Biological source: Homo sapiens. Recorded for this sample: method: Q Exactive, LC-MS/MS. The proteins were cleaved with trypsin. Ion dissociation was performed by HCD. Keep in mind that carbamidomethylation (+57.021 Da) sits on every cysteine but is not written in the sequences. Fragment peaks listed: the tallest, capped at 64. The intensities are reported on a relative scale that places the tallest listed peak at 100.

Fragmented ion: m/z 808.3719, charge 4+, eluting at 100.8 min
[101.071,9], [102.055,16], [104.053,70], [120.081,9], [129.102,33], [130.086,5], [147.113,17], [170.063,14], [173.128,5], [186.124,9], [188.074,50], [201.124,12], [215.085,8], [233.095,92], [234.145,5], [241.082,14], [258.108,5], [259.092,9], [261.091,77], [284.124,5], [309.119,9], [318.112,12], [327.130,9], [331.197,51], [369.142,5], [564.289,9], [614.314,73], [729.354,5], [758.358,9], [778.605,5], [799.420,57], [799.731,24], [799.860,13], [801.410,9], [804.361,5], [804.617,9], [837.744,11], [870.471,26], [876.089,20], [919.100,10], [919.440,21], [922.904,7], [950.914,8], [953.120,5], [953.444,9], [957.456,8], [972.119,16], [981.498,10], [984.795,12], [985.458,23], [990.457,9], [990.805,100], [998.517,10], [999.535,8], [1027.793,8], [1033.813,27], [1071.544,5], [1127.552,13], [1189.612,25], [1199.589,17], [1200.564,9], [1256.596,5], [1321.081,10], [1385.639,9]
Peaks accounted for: 990.805 [y27+++], 233.095 [a2], 261.091 [b2], 614.314 [y6], 104.053 [Imm-M], 799.420 [y8], 331.197 [y3], 129.102 [y1-H2O], 1033.813 [y28+++], 870.471 [y9], 1189.612 [y21-H2O++], 919.440 [y24+++ M+1], 876.089 [y23+++], 147.113 [y1], 102.055 [Imm-E], 241.082 [EE-H2O internal], 1127.552 [y11], 318.112 [b3], 837.744 [y22+++], 919.100 [y24+++], 998.517 [y10], 981.498 [y10-NH3], 1385.639 [y13], 564.289 [y11++], 101.071 [Imm-Q], 259.092 [EE internal], 186.124 [GK internal], 950.914 [y17++], 258.108 [EQ internal], 284.124 [PGE internal], 234.145 [y2], 130.086 [y1-NH3], 1256.596 [y12]
Potential peptides: {"MEGGTEN(deam)DLRILEQEEEEEQAGKPGEPSK": "80%", "MEGGTENDLRILEQ(deam)EEEEEQAGKPGEPSK": "20%"}
Positional isomers that this scan does not fully resolve.
Species: Homo sapiens
Observed mass: 3229.458 Da